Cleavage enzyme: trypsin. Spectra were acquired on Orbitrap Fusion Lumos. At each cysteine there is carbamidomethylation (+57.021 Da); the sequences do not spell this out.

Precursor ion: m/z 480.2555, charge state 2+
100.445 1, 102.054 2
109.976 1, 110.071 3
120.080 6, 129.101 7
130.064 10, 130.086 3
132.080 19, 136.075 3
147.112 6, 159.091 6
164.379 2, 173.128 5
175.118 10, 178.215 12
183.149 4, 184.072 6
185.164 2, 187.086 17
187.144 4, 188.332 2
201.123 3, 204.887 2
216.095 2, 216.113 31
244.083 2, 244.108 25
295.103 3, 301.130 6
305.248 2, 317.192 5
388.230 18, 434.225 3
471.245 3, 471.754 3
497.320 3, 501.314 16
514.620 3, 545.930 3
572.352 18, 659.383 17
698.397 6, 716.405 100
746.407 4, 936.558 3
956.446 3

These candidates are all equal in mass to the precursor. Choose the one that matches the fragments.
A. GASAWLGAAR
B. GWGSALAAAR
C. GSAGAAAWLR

GWGSALAAAR, option B. Per candidate, the matched b and y ions number 3 for A, 9 for B and 2 for C.

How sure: 0.99
Peak labels:
y1: 175.12
y3: 317.19
y4: 388.23
y5: 501.31
y6: 572.35
y7: 659.38
y8: 716.41
b2: 244.11
b3: 301.13
y8-H2O: 698.40
a2: 216.11
immonium W: 159.09